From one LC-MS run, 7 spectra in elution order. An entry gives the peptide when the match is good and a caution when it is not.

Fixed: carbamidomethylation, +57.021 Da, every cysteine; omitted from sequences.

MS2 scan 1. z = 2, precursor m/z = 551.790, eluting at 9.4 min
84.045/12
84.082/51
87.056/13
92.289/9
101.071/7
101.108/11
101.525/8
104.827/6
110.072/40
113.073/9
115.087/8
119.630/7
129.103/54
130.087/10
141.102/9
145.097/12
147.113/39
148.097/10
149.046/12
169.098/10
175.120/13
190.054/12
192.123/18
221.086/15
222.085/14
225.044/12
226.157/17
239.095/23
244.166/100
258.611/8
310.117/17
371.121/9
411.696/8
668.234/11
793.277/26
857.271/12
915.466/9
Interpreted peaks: no ion series assigned
Leading candidate: unidentified
Observed mass: 1101.565 Da

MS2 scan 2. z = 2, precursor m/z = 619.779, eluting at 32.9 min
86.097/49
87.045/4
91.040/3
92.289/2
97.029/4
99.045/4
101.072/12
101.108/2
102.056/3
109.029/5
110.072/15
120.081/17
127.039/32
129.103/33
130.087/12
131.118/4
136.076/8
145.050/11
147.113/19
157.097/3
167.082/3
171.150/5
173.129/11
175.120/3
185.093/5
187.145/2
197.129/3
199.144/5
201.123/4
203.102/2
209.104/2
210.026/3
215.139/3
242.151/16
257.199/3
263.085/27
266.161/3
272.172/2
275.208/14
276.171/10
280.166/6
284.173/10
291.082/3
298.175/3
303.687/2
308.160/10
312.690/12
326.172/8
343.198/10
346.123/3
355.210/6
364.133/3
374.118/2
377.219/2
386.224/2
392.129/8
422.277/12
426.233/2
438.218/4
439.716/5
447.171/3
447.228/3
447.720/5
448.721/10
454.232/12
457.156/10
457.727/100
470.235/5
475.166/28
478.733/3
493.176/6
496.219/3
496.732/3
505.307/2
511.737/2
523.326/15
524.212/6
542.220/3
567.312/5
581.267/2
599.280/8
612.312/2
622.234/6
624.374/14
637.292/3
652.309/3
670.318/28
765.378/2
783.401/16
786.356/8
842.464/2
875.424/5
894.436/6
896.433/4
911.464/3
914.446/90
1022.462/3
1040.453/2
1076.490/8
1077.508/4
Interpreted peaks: no ion series assigned
Leading candidate: no peptide assigned
Observed mass: 1237.543 Da

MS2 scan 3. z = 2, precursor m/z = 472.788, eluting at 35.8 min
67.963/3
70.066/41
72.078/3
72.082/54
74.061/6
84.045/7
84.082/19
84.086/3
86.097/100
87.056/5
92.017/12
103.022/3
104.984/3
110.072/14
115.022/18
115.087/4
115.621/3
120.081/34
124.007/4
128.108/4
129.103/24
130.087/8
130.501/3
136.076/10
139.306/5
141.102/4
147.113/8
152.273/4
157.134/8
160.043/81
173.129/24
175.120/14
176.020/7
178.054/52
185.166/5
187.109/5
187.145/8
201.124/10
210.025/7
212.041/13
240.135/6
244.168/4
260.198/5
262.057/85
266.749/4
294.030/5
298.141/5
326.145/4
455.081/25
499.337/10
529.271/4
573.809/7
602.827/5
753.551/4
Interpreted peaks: no ion series assigned
Leading candidate: no peptide assigned
Observed mass: 943.561 Da

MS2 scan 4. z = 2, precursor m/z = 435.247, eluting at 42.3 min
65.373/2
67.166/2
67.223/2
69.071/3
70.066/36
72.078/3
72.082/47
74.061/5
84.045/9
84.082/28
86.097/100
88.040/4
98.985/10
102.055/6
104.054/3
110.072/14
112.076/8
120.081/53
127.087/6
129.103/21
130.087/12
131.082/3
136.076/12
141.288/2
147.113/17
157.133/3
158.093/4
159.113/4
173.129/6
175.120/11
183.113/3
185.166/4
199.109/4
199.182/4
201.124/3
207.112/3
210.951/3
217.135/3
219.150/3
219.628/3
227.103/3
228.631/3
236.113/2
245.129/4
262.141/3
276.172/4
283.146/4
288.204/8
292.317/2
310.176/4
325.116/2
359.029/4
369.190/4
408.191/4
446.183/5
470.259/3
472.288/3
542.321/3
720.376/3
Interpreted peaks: no ion series assigned
Leading candidate: none found
Observed mass: 868.479 Da

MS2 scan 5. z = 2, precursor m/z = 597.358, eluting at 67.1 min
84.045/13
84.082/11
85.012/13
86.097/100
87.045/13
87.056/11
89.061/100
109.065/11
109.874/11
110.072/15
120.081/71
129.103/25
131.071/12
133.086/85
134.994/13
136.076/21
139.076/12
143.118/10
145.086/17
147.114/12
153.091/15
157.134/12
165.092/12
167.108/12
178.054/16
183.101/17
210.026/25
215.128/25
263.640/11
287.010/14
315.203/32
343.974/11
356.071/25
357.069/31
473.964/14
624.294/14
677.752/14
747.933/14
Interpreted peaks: no ion series assigned
Leading candidate: none found
Observed mass: 1192.701 Da

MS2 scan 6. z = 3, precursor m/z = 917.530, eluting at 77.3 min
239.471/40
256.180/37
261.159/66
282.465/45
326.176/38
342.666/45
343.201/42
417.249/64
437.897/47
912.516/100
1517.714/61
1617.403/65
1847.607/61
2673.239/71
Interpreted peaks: y2 (261.159); y4 (417.249); y9 (912.516); b3 (343.201); b3-17 (326.176)
Leading candidate: QTIFLPLIGLVDADTLKPGDLIGVNK [60%]
Observed mass: 2749.568 Da

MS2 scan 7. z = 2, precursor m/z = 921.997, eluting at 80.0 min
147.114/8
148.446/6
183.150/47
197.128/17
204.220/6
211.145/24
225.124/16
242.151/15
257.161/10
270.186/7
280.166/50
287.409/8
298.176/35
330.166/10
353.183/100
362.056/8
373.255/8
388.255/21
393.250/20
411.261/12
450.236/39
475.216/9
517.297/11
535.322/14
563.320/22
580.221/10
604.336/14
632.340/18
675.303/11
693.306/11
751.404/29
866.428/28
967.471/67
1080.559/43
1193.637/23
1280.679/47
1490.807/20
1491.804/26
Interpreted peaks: no ion series assigned
Leading candidate: unknown
Observed mass: 1841.979 Da

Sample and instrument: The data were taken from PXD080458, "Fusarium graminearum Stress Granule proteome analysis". Sample organism: Fusarium graminearum. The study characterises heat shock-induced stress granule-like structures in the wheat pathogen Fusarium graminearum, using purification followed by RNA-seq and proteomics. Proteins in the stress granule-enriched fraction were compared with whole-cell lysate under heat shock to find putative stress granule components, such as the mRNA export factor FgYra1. Experimental condition: extract: stress granule-enriched fraction. Enzyme used for proteolysis: trypsin. MS/MS acquired on Q Exactive.